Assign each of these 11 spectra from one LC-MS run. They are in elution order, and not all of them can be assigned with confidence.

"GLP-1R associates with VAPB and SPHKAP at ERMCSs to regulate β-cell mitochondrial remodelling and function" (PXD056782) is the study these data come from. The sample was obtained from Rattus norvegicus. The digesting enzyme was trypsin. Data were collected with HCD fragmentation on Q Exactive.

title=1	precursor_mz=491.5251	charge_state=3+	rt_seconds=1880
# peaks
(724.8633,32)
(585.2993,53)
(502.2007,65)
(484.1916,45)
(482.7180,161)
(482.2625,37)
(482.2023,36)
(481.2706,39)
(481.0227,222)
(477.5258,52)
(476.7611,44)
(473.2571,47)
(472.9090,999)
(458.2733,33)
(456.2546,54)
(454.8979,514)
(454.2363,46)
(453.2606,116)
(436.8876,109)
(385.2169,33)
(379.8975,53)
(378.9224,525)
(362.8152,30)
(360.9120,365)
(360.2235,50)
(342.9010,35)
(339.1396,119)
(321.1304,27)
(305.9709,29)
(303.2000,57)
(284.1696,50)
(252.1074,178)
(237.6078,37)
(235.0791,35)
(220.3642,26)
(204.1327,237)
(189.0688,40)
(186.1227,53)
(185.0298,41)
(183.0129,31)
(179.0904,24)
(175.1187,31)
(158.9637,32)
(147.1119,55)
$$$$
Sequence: unknown

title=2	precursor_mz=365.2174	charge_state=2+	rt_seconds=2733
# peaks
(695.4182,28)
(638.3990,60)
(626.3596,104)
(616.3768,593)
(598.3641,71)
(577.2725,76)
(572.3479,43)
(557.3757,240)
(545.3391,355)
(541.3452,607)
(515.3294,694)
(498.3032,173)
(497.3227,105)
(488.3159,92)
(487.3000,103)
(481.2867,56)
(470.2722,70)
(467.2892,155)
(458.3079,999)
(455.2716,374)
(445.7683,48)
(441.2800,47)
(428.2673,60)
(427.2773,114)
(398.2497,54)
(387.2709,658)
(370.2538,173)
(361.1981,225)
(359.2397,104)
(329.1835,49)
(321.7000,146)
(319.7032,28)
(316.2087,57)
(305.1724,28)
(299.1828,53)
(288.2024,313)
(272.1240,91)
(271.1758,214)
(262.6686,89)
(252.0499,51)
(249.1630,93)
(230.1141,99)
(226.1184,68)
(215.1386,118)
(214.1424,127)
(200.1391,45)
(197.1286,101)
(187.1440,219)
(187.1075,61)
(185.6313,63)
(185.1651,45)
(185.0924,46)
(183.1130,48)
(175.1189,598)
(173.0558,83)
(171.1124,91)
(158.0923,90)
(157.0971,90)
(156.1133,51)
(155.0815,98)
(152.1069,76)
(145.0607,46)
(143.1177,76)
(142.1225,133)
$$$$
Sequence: SPGSLIR
Assignment confidence: probable, 85%
Close rivals: none of these (unlikely, 15%)
Modified residues: none | Theoretical neutral mass: 728.4181 Da | Bonds covered: 5 of 6 | Order not fixed by the main ion series: S4-L5
Peak assignments: y1 = 175.1189; y2 = 288.2024; y4 = 488.3159; y5 = 545.3391; y6^2+ = 321.7000; b2 = 185.0924; y1-NH3 = 158.0923; y2-NH3 = 271.1758; a2 = 157.0971
Probably co-isolated: GDVAVIR, charge 2, m/z 365.22; its peaks: b2 = 173.0558; b3 = 272.1240; y3 = 387.2709; y4 = 458.3079; y5 = 557.3757

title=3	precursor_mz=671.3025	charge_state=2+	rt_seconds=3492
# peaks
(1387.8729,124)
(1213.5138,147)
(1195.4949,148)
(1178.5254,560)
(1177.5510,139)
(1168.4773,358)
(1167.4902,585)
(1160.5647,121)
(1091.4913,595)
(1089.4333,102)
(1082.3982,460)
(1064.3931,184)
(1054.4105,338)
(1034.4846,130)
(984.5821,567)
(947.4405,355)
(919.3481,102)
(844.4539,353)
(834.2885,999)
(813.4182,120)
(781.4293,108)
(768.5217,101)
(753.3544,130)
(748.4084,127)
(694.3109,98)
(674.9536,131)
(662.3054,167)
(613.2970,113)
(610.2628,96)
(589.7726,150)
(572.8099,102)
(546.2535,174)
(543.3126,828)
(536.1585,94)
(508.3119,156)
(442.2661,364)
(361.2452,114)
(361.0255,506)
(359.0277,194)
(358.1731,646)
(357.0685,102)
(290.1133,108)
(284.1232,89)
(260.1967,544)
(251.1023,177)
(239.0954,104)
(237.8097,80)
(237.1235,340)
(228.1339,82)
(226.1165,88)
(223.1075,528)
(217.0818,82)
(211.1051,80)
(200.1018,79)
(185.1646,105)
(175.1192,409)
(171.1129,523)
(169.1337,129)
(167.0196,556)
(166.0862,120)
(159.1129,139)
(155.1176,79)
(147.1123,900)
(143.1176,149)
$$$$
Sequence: not identified

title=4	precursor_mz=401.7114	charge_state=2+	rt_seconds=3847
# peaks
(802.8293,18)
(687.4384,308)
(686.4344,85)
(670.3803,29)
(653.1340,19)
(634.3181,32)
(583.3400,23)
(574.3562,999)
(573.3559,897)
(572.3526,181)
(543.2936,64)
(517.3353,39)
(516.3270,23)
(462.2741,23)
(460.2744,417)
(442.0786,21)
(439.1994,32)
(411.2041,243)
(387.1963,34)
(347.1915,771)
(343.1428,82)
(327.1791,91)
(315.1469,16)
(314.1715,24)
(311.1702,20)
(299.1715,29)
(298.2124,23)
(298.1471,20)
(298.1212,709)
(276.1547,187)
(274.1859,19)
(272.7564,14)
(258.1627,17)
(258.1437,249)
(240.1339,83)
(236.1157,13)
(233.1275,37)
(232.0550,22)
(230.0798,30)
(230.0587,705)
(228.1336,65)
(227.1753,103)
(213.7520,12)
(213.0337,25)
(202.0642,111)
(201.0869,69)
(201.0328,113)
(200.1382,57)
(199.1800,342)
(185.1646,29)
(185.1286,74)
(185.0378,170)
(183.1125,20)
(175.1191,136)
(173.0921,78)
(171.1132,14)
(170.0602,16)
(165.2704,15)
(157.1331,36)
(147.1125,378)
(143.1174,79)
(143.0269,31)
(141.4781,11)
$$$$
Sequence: unknown

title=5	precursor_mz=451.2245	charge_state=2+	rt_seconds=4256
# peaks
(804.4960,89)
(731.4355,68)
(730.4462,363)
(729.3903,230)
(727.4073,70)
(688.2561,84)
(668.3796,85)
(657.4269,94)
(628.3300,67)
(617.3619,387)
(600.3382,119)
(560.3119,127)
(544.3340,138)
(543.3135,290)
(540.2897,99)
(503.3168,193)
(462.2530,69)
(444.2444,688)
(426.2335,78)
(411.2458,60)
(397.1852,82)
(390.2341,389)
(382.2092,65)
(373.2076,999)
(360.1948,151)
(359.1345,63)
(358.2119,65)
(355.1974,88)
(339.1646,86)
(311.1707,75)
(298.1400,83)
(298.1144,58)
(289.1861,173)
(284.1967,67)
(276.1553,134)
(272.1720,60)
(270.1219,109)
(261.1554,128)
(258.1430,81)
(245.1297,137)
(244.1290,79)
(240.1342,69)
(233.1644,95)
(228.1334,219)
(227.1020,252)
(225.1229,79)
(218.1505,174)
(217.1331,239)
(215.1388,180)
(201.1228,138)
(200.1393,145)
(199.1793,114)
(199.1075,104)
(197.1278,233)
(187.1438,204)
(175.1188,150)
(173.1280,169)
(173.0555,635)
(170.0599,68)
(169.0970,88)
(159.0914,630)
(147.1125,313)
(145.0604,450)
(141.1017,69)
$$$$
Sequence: unidentified

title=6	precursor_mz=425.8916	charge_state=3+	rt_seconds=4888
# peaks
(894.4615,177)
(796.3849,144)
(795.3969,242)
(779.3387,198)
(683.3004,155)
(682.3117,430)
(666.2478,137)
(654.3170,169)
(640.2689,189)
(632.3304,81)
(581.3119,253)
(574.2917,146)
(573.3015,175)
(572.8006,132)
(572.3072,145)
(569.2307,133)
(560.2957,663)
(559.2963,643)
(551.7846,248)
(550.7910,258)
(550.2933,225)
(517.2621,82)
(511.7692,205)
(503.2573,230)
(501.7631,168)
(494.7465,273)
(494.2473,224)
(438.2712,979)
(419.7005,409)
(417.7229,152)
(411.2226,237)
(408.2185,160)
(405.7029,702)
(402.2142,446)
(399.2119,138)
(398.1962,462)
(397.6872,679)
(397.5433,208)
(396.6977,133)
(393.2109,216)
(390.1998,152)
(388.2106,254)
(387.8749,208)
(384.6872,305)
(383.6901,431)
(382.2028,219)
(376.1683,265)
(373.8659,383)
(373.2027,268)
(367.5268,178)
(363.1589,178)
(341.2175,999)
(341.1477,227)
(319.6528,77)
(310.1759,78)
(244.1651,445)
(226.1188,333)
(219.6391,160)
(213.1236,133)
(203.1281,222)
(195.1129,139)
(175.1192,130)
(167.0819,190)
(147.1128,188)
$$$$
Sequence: unassigned

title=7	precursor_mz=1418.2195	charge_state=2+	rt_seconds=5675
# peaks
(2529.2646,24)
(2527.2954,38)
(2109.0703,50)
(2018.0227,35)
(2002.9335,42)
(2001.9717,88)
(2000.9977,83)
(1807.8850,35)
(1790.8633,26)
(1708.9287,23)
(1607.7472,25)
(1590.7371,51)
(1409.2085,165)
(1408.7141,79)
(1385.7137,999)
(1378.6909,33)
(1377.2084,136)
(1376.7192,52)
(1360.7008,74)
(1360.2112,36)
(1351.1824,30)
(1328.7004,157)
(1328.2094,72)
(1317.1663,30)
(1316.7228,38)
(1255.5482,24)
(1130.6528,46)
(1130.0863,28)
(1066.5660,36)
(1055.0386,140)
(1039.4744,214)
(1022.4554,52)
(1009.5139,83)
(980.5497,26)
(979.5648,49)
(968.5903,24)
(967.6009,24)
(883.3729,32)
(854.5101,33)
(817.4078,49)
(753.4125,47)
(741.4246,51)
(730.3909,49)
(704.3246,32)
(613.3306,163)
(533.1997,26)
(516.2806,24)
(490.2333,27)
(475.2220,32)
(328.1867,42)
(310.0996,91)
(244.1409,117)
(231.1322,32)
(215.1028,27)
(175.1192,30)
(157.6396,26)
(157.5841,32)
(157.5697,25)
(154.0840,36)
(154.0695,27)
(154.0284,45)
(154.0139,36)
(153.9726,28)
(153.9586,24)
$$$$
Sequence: none found

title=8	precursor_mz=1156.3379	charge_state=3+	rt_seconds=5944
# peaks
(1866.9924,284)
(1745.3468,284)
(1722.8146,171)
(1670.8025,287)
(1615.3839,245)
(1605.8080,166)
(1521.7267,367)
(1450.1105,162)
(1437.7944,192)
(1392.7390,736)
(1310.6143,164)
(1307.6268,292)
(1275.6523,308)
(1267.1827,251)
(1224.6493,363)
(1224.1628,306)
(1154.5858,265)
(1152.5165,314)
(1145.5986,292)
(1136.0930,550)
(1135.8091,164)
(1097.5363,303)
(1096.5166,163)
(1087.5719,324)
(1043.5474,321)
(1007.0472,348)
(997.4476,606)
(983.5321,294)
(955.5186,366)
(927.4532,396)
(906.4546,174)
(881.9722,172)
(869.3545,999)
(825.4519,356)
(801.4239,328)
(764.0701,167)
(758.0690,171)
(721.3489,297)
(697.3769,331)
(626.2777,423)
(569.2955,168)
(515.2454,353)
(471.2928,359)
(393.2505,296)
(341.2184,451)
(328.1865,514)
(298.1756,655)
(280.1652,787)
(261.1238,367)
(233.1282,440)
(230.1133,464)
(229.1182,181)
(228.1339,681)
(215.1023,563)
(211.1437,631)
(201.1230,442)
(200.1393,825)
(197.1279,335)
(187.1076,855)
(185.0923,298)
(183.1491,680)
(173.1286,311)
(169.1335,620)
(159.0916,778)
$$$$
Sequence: none found

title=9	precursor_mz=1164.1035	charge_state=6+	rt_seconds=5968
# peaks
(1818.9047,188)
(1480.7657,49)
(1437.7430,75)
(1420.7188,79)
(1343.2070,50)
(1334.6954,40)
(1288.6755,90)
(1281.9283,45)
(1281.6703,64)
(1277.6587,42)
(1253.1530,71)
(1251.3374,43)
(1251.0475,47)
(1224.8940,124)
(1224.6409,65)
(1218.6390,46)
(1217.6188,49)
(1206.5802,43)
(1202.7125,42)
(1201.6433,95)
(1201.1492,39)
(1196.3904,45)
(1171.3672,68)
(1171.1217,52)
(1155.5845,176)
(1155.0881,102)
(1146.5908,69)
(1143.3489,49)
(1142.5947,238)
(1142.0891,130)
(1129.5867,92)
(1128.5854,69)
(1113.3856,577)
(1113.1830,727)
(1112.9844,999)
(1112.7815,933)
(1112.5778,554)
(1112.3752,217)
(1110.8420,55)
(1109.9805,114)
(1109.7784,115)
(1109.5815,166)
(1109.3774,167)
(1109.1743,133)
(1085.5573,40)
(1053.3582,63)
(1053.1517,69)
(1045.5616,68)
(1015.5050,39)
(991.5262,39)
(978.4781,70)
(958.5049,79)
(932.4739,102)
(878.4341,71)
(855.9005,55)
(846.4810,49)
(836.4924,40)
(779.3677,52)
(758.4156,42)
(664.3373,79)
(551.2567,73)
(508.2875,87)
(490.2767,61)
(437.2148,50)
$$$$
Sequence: none found

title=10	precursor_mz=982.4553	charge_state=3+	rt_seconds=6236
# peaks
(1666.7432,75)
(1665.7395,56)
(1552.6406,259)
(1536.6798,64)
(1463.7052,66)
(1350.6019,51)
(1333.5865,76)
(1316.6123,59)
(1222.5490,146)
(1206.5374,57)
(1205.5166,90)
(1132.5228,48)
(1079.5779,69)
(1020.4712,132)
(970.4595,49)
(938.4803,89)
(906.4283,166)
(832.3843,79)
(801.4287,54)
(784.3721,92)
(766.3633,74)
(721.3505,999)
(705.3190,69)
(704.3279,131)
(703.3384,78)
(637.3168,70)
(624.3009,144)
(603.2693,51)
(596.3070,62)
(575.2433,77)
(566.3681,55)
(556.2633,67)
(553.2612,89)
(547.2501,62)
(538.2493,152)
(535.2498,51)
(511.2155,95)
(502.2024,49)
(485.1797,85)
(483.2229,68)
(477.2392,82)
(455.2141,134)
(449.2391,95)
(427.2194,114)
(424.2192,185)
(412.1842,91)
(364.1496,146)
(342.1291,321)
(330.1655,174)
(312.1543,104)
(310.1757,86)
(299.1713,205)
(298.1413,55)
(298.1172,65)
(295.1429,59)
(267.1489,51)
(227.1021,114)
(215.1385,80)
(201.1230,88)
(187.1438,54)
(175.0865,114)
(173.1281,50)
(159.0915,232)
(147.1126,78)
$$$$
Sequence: unassigned

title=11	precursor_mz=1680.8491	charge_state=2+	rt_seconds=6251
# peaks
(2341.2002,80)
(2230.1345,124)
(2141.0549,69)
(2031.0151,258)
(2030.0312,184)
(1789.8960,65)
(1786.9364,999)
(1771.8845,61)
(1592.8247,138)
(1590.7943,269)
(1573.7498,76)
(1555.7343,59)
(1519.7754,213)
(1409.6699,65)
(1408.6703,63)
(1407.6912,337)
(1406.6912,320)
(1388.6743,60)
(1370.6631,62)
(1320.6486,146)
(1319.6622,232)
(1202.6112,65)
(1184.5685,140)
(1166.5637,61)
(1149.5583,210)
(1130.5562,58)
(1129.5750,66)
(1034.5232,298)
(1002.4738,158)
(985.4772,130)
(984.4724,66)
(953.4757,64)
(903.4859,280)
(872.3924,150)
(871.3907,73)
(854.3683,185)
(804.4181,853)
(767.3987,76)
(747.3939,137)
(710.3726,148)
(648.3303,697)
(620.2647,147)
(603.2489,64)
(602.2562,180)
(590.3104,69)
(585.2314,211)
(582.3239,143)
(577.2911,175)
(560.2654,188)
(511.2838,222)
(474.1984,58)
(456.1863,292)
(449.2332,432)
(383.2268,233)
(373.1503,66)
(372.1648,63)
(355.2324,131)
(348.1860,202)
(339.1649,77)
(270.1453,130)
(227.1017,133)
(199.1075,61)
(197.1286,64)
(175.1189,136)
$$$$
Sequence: unidentified